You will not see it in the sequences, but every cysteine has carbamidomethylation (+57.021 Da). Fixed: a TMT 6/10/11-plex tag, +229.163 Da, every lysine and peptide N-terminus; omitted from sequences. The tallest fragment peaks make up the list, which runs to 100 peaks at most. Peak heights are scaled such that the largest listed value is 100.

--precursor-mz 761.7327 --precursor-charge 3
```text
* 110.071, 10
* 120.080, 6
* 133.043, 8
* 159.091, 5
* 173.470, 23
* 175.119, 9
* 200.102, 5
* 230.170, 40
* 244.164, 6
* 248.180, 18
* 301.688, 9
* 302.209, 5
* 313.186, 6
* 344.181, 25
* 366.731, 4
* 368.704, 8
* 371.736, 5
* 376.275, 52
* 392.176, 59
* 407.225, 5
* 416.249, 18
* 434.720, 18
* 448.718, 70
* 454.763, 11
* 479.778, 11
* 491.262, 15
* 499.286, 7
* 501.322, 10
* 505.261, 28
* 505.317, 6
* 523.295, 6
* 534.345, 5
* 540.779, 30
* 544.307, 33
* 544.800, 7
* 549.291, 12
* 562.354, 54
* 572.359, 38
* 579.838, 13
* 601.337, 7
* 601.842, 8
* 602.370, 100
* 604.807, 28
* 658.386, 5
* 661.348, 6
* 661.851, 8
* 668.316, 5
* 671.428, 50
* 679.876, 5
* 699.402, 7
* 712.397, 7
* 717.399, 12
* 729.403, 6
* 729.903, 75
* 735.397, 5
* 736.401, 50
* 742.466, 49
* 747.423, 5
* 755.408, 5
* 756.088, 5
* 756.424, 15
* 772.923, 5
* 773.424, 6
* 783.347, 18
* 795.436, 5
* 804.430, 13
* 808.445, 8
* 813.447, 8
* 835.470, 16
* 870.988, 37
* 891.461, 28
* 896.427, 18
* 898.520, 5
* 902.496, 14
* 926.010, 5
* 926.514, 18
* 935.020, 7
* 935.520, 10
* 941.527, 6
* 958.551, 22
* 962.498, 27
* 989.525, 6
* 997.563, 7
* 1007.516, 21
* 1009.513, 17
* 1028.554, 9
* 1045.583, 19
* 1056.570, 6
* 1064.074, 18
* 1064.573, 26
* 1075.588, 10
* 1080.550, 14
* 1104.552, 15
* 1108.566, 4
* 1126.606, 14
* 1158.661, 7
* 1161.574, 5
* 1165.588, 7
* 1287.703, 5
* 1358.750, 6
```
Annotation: 376.28 (y1+) | 505.32 (y2+) | 602.37 (y3+) | 301.69 (y3++) | 717.40 (y4+) | 804.43 (y5+) | 891.46 (y6+) | 962.50 (y7+) | 1075.59 (y8+) | 808.45 (y13++) | 668.32 (b4+) | 783.35 (b5+) | 392.18 (b5++) | 896.43 (b6+) | 448.72 (b6++) | 1009.51 (b7+) | 505.26 (b7++) | 1080.55 (b8+) | 540.78 (b8++) | 604.81 (b9++) | 661.35 (b10++) | 313.19 (internal IAQ) | 110.07 (imm H) | 230.17 (tag ion) | 661.85 (b10++ M+1)
Interpretation: DAHDDLIAQLASSDPEK, 0.99
Modified residues: only the fixed ones | Chemical formula: C92[13C]8H161N23[15N]2O35 | Precursor mass error: -1.5 ppm | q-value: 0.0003 | From protein: Putative FAD binding protein (CTHT_0003860, G0RZR1) | Precursor neutral mass: 2282.176 Da

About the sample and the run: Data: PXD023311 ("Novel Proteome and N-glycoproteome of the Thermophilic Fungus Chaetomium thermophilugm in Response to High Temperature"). Biological source: Thermochaetoides thermophila. Sample details: strain: CGMCC 3.17990; material: mycelium; medium: CCM medium; time: 3 days growth; temperature: 30, 50 and 55 °C mixed in one TMT set; fraction: 4. Digestion of the proteins employed trypsin. MS instrument: Q Exactive Plus | fragmentation: HCD.